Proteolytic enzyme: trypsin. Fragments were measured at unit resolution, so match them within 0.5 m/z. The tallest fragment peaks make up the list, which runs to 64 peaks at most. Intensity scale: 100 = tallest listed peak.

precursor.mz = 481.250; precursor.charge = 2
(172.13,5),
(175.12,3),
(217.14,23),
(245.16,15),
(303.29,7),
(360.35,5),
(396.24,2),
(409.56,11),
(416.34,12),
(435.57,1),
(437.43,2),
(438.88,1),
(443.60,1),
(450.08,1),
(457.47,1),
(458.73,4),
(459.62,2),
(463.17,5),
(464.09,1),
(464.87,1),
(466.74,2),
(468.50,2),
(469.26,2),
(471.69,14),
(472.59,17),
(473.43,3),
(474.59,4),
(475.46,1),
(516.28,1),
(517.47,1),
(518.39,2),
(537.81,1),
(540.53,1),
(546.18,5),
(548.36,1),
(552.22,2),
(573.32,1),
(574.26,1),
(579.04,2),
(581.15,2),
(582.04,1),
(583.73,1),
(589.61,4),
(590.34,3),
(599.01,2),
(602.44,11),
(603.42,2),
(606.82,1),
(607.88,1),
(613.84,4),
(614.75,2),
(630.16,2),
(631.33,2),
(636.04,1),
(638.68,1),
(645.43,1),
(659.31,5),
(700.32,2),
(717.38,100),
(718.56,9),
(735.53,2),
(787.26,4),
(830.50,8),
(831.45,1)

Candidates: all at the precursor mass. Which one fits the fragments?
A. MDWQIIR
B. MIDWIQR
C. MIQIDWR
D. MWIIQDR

B, peptide MIDWIQR. b and y ions that find a matching peak: 3 for A, 11 for B, 6 for C and 3 for D.

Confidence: firm
Peak identities: y1 = 175.12, a2 = 217.14, b2 = 245.16, y2 = 303.29, b3 = 360.35, y3 = 416.34, precursor-H2O++ = 472.59, b4 = 546.18, y4 = 602.44, y4 13C = 603.42, b5 = 659.31, y5 = 717.38, y5 13C = 718.56, b6 = 787.26, y6 = 830.50, y6 13C = 831.45